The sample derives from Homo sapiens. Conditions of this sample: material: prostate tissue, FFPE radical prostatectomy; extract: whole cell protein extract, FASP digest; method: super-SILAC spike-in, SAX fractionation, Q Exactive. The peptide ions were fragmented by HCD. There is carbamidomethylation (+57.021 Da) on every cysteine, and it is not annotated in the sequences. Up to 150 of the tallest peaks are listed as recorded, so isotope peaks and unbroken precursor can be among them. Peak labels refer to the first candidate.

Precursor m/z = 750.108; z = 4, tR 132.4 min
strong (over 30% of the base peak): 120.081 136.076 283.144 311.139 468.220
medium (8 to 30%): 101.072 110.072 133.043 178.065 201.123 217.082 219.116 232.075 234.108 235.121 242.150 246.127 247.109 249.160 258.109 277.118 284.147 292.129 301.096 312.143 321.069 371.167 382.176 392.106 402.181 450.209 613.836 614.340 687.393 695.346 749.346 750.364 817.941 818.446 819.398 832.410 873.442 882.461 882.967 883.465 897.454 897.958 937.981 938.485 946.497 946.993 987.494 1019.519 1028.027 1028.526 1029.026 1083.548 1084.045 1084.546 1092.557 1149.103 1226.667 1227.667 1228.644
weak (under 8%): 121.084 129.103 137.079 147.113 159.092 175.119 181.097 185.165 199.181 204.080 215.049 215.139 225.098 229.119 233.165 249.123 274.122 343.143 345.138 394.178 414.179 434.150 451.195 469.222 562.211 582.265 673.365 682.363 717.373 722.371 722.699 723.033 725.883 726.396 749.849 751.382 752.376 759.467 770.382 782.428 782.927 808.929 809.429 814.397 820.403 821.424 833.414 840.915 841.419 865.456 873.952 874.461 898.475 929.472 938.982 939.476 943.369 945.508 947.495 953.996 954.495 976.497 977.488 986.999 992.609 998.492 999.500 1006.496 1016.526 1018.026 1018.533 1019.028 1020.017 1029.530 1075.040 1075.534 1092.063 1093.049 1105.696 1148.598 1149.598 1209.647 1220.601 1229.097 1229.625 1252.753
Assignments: 101.072 imm Q, 110.072 imm H, 120.081 imm F, 121.084 imm F iso1, 133.043 imm C(cam), 136.076 imm Y, 137.079 imm Y iso1, 201.123 int(LS), 204.080 int(AC-CO), 217.082 y2-NH3, 225.098 int(SH), 232.075 int(AC), 234.108 y2, 235.121 int(HP), 242.150 int(LQ), 246.127 int(CL-CO), 258.109 int(QE), 274.122 int(CL), 283.144 a2, 284.147 a2 iso1, 292.129 int(QY), 311.139 b2, 312.143 b2 iso1, 321.069 int(CC), 371.167 y3, 382.176 b3, 392.106 int(ACC), 402.181 int(CLQ), 434.150 int(CCL), 450.209 y4-H2O, 451.195 y4-NH3, 468.220 y4, 469.222 y4 iso1, 562.211 int(CCLQ), 582.265 y5, 613.836 y11²⁺, 614.340 y11²⁺ iso1, 673.365 y12-H2O²⁺, 682.363 y12²⁺, 695.346 y6, 717.373 y13-NH3²⁺, 725.883 y13²⁺, 782.428 y14²⁺, 782.927 y14²⁺ iso1, 808.929 y15-H2O²⁺, 809.429 y15-NH3²⁺, 814.397 y7-H2O, 817.941 y15²⁺, 818.446 y15²⁺ iso1, 819.398 y21³⁺, 832.410 y7, 833.414 y7 iso1, 882.461 y16²⁺, 882.967 y16²⁺ iso1, 883.465 y16²⁺ iso2, 937.981 y17-NH3²⁺, 938.485 y17-NH3²⁺ iso1, 938.982 y17-NH3²⁺ iso2, 939.476 y17-NH3²⁺ iso3, 943.369 b7, 946.497 y17²⁺, 946.993 y17²⁺ iso1, 947.495 y17²⁺ iso2, 1016.526 y9, 1019.519 y18-NH3²⁺, 1020.017 y18-NH3²⁺ iso1, 1028.027 y18²⁺, 1028.526 y18²⁺ iso1, 1029.026 y18²⁺ iso2, 1029.530 y18²⁺ iso3, 1083.548 y19-NH3²⁺, 1084.045 y19-NH3²⁺ iso1, 1084.546 y19-NH3²⁺ iso2, 1092.063 y19²⁺, 1092.557 y19²⁺ iso1, 1093.049 y19²⁺ iso2, 1148.598 y20²⁺, 1149.103 y20²⁺ iso1, 1149.598 y20²⁺ iso2, 1209.647 y11-NH3, 1226.667 y11, 1227.667 y11 iso1
Candidates:
  FYACCLQYQEALSHPLALHLNPHTN [confident, 99%]
Modified residues: only the fixed ones
Theoretical neutral mass: 2996.4062 Da
Intensity explained: 71%
Protein: Nuclear pore complex protein Nup160 (NUP160, Q12769)
Position in protein: 531-555
Taxon: Homo sapiens
Neutral mass: 2996.403 Da
Residues whose order the peaks leave open: F1-Y2, P15-L16, A17-L18, T24-N25